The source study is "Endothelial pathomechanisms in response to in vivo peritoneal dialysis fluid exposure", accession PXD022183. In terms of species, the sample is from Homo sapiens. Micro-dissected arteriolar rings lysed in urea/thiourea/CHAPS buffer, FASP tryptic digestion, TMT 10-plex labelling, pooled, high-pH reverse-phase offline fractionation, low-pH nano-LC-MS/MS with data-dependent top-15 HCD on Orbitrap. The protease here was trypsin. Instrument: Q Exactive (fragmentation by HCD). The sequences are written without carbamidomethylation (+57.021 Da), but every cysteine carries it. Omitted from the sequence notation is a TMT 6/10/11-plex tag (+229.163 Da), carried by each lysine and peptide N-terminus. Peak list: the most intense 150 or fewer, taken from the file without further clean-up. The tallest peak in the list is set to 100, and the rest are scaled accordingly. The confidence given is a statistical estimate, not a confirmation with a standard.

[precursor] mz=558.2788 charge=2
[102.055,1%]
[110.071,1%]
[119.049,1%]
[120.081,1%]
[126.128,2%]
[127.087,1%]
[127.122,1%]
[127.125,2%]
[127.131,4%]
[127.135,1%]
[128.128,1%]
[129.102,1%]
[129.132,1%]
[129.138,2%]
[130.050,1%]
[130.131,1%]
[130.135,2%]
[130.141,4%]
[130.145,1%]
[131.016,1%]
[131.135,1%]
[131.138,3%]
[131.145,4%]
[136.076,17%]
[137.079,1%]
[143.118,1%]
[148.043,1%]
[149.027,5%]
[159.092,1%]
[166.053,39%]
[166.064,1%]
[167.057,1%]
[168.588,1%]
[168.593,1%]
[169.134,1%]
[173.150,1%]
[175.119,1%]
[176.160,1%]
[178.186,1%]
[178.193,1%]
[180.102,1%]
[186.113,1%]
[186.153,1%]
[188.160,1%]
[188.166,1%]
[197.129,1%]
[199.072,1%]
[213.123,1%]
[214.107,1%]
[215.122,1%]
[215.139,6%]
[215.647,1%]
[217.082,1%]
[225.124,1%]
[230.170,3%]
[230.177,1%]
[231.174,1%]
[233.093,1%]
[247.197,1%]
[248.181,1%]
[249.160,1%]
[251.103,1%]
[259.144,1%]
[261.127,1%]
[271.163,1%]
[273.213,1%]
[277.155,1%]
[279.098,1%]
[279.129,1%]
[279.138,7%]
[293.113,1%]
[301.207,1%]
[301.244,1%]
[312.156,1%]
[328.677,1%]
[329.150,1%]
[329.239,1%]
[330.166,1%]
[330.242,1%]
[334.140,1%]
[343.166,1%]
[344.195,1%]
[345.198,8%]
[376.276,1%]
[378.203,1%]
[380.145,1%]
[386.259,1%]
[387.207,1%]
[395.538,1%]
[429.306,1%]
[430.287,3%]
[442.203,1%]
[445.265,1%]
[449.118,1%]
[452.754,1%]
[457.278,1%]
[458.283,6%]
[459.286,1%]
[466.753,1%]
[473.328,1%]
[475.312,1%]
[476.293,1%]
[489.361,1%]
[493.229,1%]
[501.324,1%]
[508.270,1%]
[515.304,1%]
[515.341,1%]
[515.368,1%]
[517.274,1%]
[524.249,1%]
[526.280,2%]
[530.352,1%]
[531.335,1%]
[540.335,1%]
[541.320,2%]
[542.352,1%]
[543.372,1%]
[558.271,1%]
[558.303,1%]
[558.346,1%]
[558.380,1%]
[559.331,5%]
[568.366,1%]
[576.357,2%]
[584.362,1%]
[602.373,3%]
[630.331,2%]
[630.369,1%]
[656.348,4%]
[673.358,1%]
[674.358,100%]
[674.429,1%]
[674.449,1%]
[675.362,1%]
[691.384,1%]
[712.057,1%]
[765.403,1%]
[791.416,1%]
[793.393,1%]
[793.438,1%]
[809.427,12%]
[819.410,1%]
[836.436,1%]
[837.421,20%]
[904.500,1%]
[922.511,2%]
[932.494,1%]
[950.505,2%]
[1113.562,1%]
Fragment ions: 674.358 b(4), 166.053 y(1), 837.421 b(5), 136.076 Y immonium, 809.427 a(5), 345.198 b(1), 279.138 y(2), 458.283 b(2), 215.139 y(2)-64, 130.141 tag reporter, 131.145 tag reporter, 127.131 tag reporter, 656.348 b(4)-18, 230.170 whole tag, 430.287 a(2), 131.138 tag reporter, 922.511 a(6), 130.135 tag reporter, 541.320 b(3)-18, 129.138 tag reporter, 126.128 tag reporter, 127.125 tag reporter, 950.505 b(6), 526.280 precursor-64^2, 531.335 a(3), 249.160 YL-28 internal, 102.055 y(1)-64, 128.128 tag reporter, 378.203 y(3)-64, 819.410 b(5)-18, 251.103 DY-28 internal, 675.362 b(4) M+1, 129.132 tag reporter, 199.072 TD-18 internal, 148.043 y(1)-18, 217.082 TD internal, 279.098 DY internal, 261.127 y(2)-18, 493.229 y(4)-64, 932.494 b(6)-18, 130.145 tag reporter, 131.135 tag reporter, 312.156 LTD-18 internal, 127.135 tag reporter, 130.131 tag reporter, 277.155 YL internal, 167.057 y(1) M+1, 127.122 tag reporter, 442.203 y(3), 231.174 whole tag M+1, 459.286 b(2) M+1, 137.079 Y immonium M+1, 330.166 LTD internal, 380.145 TDY internal
Putative IDs:
1. DLTDYLM(ox) (prob. 0.99)
Modifications: oxidation on M7 | Elemental formula: C46[13C]4H79N8[15N]O17S | Theoretical neutral mass: 1114.5419 Da | Precursor error: +1.0 ppm | Backbone bonds with an ion: 5 of 6 | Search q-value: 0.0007 | Cleavage: one end was not made by the enzyme